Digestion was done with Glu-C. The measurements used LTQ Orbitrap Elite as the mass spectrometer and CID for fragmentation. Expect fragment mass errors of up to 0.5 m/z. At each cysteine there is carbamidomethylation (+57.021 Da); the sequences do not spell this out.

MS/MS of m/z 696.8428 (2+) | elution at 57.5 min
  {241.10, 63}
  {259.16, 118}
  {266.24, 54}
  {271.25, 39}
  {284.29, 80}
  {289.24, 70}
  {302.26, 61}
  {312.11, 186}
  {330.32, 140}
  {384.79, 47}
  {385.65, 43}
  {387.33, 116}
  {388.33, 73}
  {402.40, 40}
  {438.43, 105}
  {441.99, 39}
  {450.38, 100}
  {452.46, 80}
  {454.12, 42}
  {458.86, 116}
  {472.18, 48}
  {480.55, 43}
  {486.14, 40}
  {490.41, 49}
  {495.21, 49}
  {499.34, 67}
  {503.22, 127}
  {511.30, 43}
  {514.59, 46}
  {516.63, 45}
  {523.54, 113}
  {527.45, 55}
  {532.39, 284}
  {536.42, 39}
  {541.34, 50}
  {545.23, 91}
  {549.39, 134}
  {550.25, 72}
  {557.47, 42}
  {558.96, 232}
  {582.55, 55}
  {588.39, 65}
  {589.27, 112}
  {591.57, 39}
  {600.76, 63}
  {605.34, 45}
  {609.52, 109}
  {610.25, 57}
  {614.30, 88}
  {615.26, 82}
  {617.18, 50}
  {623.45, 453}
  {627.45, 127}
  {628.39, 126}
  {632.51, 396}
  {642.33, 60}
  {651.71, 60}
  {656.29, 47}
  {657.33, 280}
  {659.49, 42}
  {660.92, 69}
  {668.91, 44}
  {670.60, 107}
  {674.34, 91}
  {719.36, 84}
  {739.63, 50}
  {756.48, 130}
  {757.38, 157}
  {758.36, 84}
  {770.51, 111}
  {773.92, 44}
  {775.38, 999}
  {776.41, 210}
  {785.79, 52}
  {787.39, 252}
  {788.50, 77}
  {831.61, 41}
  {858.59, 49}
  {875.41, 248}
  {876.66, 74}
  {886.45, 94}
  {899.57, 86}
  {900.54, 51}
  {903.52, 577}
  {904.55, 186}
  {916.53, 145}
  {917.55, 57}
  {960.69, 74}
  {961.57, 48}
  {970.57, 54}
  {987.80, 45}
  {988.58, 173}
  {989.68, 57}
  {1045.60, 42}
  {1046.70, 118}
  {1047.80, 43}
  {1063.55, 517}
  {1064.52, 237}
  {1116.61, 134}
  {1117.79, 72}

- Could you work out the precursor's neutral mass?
  Computed: 1391.671 Da. Method: (m/z − 1.00728) × 2.

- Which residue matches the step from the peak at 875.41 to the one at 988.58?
  The spacing of 113.17 matches leucine or isoleucine (L/I), whose residue mass is 113.08.

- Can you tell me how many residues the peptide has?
  Residue count: 11.

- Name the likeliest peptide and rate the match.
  {"(+42.01)-SSLCKTRLQEE": "secure"}

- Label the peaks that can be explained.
  259.16 → y2-H2O
302.26 → a3
312.11 → b3-H2O
330.32 → b3
438.43 → b7++
472.18 → b4-H2O
532.39 → y8++
558.96 → b9++
623.45 → b10++ or y10-H2O++
632.51 → y10++
656.29 → y5-H2O
657.33 → y5-NH3
674.34 → y5
719.36 → b6
757.38 → y6-H2O
775.38 → y6
776.41 → y6 isotope
875.41 → b7
886.45 → y7-NH3
903.52 → y7
904.55 → y7 isotope
970.57 → b8-H2O
988.58 → b8
989.68 → b8 isotope
1045.60 → y8-H2O
1063.55 → y8
1064.52 → y8 isotope
1116.61 → b9
1117.79 → b9 isotope

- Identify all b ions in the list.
  b3, b6, b7, b8 and b9.

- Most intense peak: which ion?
  The peak at m/z 775.38 is assigned to y6, which represents the last 6 residues (TRLQEE), charge 1+.

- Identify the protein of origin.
  SUMO-conjugating enzyme ubc9 (hus5, P40984), residues 2 to 12.

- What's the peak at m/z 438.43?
  The ion observed at m/z 438.43 is b7++. It represents the first 7 residues (SSLCKTR), charge 2+.